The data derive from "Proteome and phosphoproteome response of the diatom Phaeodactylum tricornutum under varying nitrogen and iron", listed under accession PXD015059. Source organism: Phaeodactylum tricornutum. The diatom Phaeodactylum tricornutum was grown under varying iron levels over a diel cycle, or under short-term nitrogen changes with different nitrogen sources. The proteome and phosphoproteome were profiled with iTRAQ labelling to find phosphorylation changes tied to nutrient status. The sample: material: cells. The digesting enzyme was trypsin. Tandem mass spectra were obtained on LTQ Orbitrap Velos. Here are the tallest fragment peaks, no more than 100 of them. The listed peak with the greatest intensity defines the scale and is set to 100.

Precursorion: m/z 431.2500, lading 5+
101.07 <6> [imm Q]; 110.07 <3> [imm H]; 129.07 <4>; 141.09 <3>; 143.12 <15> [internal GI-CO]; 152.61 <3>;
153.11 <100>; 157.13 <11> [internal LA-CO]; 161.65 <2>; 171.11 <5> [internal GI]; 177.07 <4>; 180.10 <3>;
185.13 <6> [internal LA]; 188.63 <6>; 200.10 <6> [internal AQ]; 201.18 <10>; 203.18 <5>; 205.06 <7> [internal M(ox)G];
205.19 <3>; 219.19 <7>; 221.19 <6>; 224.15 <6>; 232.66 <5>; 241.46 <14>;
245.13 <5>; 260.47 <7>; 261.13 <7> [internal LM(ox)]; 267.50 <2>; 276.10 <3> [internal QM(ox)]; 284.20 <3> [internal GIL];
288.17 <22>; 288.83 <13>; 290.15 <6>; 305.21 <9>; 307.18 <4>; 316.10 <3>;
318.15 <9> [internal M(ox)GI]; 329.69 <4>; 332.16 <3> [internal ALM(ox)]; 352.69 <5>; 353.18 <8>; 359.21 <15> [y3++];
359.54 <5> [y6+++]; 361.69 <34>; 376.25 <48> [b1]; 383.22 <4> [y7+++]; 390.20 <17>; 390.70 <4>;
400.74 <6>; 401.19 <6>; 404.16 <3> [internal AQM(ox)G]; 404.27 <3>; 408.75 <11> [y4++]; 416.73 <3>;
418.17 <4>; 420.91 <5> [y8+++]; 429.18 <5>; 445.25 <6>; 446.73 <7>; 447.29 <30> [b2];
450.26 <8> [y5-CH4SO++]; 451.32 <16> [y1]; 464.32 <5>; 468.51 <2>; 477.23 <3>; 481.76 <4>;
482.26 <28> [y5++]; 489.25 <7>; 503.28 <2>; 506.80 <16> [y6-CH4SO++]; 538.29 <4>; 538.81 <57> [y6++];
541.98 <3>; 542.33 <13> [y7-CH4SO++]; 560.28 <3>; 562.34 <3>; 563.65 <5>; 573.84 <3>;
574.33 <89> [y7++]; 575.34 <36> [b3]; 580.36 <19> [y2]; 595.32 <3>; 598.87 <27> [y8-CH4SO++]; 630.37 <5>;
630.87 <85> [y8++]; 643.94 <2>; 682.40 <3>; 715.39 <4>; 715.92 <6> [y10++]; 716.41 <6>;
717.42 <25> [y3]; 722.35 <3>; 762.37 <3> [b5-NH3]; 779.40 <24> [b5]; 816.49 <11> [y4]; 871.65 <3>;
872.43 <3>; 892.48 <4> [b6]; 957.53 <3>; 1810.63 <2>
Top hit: (itraq8)-AAQM(ox)GILALM(ox)VHEK(itraq8)
Chance of being right: 0.99
Alternatives: none found
Modified residues: an iTRAQ 8-plex tag on the N-terminus, oxidation on M4, oxidation on M10 and an iTRAQ 8-plex tag on K14
Chemical formula: C80[13C]14H162N24[15N]2O26S2
Calculated mass: 2151.2005 Da
Share of listed intensity explained: 60%